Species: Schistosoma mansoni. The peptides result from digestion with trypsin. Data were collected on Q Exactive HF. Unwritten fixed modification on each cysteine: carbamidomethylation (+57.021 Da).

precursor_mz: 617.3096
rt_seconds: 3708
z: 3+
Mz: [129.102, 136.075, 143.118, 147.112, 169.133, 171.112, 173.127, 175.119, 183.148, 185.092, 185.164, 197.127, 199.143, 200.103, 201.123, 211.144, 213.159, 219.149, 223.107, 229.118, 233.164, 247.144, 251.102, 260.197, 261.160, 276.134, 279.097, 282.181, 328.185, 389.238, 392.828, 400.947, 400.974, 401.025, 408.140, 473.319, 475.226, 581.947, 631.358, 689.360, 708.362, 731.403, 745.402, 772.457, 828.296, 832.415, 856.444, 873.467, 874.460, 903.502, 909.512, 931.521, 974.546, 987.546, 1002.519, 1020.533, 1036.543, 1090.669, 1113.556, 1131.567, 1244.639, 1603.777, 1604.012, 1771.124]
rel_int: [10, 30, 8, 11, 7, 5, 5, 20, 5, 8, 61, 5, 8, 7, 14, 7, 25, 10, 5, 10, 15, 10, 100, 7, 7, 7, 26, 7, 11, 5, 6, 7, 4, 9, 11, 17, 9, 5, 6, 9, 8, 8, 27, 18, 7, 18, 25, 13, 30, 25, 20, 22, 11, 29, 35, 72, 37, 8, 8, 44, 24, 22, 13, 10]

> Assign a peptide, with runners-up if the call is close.
#1 DYEVVIEGLDEDGRLK - 0.99

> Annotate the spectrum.
a_2	251.102
y_10	1131.567
y_9	1002.519
immonium Y	136.075
b_2	279.097
y_11	1244.639
y_7	832.415
y_4	473.319
b_3	408.140
y_1	147.112
int. EVV	328.185
y_1-H2O	129.102
y_10-H2O	1113.556
y_2	260.197

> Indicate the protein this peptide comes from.
Basement membrane-specific heparan sulfate proteoglycan core protein (A0A5K4F322), residues 3780 to 3795; the same sequence is also encoded elsewhere (other genes: 1).

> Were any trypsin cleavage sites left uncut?
Missed cleavages: 1; C-terminal to R14.

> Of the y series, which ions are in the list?
y1, y2, y4, y7, y9, y10 and y11.

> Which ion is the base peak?
Ion a_2 is the peak at m/z 251.102: the first 2 residues (DY), charge 1+, minus CO.